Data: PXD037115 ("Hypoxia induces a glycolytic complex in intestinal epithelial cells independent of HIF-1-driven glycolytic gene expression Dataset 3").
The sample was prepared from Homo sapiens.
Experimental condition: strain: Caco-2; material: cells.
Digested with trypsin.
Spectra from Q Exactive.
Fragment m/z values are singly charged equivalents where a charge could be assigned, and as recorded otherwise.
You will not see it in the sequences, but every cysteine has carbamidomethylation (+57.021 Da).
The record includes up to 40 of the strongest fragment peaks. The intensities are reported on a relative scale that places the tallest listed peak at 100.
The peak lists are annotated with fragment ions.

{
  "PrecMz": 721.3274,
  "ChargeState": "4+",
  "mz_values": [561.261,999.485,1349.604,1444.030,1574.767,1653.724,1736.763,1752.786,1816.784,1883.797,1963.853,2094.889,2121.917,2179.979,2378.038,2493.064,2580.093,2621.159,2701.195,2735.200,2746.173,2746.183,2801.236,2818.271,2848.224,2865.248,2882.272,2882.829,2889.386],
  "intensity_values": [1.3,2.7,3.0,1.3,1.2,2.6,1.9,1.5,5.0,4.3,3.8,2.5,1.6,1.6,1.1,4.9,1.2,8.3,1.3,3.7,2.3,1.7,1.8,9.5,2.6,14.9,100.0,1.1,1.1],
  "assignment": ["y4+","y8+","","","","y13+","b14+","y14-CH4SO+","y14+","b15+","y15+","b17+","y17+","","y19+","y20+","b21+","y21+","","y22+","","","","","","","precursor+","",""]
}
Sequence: FNKDQQSAFYEILNM[+15.9949]PNLNEEQR, carrying a potassium ion in place of a proton (+37.956 Da) at an undetermined site
P(correct): 90%
Protein's organism: Staphylococcus aureus